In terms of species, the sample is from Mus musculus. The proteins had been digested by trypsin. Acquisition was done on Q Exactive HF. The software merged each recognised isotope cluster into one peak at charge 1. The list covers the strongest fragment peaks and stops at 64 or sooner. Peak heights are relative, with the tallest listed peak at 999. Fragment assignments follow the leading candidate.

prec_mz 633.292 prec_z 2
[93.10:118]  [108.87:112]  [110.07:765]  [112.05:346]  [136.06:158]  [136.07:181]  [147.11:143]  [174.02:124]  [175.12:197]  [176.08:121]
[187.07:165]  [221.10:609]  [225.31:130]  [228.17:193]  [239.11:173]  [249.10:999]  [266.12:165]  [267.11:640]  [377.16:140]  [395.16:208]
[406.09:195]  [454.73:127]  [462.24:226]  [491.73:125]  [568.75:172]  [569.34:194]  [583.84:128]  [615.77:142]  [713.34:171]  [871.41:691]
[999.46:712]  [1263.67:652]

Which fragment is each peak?
y1 +R (175.12) | y3 +WT (462.24) | y5 +NH (713.34) | y7 +SA (871.41) | y8 +Q (999.46) | b2 +EH (267.11) | b3 +Q (395.16) | y8-17^2 (491.73) | b2-18 (249.10) | b3-18 (377.16) | a2 (239.11) | int HQ (266.12) | imm H (110.07)

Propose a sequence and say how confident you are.
EHQSANHWTR (prob. 99%)

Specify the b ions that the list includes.
b2 and b3.

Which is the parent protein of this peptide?
Cingulin (Cgn, P59242), residues 222 to 231.

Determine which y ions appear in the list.
y1, y3, y5, y7 and y8.